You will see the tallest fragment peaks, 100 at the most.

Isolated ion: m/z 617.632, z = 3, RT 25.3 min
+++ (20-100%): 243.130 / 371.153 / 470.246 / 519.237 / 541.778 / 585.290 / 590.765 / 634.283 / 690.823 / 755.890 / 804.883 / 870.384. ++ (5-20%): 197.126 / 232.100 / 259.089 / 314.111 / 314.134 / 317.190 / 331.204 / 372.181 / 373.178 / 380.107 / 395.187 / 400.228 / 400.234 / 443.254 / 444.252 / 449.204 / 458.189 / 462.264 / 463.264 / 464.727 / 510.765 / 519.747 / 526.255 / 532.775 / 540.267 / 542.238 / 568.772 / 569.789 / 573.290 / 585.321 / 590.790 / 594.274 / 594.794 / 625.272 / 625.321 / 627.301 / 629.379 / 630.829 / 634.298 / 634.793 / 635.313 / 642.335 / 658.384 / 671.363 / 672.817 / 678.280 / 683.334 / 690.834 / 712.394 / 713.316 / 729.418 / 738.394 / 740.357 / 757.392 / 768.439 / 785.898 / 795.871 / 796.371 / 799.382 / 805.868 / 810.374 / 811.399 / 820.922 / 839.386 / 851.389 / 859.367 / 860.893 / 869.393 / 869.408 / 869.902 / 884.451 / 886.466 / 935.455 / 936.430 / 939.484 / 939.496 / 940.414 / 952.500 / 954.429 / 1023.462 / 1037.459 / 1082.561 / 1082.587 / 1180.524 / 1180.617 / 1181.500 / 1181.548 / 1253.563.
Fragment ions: y6+ = 713.316, y7+ +P = 810.374, y8++ +S = 449.204, y9+ +G = 954.429, y10++ +E = 542.238, y11+ +P = 1180.524, y11++ = 590.765, y12++ +S = 634.283, y13++ +L = 690.823, y14++ +V = 740.357, y15++ +E = 804.883, y16++ +E = 869.408, b2+ +IE = 243.130, b3+ +E = 372.181, b6+ +VLS = 671.363, y7-H3PO4+ = 712.394, y9-H2O+ = 936.430, y11-H3PO4+ = 1082.561, y11-H3PO4++ = 541.778, y12-H3PO4++ = 585.290, y12-H2O++ = 625.272, y15-H3PO4++ = 755.890, y15-H2O++ = 795.871, y15-NH3++ = 796.371, y16-NH3++ = 860.893, internal SPE = 314.134, internal SPEG = 371.153, y16++ M+1 = 869.902
Possible sequences: {"IEEVLSPEGSPSKS(ph)PSK": "75%", "IEEVLSPEGSPSKSPS(ph)K": "15%", "IEEVLSPEGSPS(ph)KSPSK": "10%"}
The site of the modification is ambiguous.
From protein: Gamma-adducin (ADD3, Q9UEY8)
Location: 668-684
Measured neutral mass: 1849.874 Da

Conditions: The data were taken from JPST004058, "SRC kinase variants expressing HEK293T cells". Organism: Homo sapiens. Conditions of this sample: strain: HEK293T; material: cell lysate; extract: TiO2 phosphopeptide enrichment; genotype: GFP only (control). The proteins were cleaved with trypsin.